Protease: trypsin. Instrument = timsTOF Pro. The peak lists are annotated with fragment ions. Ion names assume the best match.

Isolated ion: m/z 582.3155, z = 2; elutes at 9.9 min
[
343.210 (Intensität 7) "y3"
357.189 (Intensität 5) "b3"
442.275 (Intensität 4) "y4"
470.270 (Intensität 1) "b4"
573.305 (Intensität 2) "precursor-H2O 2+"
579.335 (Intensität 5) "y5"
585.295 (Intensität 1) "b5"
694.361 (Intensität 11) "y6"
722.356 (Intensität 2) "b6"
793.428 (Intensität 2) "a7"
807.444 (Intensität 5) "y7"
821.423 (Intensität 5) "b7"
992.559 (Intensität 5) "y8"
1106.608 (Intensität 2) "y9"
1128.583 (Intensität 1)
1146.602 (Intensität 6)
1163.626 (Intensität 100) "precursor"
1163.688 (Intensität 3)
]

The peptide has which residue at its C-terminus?
Arginine, symbol R.

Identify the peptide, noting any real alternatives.
GNK(+57.02)IDHVPAR - 0.90

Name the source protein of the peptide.
TonB-dependent receptor (CCNA_01859, A0A0H3C8C8), residues 571 to 580.

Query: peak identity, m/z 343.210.
At m/z 343.210 the ion is y3, which denotes the last 3 residues (PAR), charge 1+.

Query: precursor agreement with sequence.
Taking 582.3176 as the calculated m/z, the error equals -3.7 ppm.

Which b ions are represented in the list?
b3, b4, b5, b6 and b7.